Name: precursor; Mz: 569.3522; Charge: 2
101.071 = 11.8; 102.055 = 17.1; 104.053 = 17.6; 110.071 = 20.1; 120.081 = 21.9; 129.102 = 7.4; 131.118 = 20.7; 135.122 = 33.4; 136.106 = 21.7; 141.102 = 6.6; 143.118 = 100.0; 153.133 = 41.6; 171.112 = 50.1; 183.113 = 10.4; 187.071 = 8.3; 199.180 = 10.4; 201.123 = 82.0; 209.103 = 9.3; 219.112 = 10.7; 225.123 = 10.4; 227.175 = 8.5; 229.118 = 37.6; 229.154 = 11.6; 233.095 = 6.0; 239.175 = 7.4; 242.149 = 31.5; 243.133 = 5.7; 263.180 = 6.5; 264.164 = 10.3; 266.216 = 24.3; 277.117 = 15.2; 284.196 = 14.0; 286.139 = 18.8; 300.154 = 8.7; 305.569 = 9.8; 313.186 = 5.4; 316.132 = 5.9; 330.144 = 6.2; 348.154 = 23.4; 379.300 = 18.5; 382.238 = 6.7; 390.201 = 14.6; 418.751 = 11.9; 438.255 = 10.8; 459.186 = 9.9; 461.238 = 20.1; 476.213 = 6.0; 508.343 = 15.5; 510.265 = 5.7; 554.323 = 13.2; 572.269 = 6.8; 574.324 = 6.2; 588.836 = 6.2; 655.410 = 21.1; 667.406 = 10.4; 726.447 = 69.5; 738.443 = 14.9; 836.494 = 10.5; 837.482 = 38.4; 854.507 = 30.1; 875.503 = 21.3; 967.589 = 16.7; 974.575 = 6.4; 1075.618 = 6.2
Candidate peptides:
  GLLQAFELLK(+6) 0.99
Modifications: a heavy SILAC label on K10
Monoisotopic mass: 1136.6901 Da
Error: -0.2 ppm
Matched intensity: 63%
Bond coverage: 8 of 9
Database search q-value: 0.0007
Precursor neutral mass: 1136.690 Da
Order not shown by the fragments: G1-L2
Peak assignments: 153.133 is y1; 266.216 is y2; 379.300 is y3; 508.343 is y4; 655.410 is y5; 726.447 is y6; 854.507 is y7; 967.589 is y8; 171.112 is b2; 284.196 is b3; 135.122 is y1-H2O; 136.106 is y1-NH3; 836.494 is y7-H2O; 837.482 is y7-NH3; 418.751 is y7-H2O 2+; 143.118 is a2; 199.180 is int(LL-CO); 219.112 is int(AF); 225.123 is int(EL-H2O); 227.175 is int(LL); 242.149 is int(LQ); 243.133 is int(EL); 277.117 is int(FE); 313.186 is int(LQA); 330.144 is int(AFE-H2O); 348.154 is int(AFE); 390.201 is int(FEL); 461.238 is int(AFEL); 476.213 is int(QAFE); 101.071 is immonium Q; 102.055 is immonium E; 120.081 is immonium F

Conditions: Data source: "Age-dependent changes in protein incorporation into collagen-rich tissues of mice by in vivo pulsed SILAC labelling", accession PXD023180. Sample species: Mus musculus. Sample conditions: treatment: pulsed SILAC heavy lysine diet. The digest was prepared with trypsin. Fragmentation: HCD.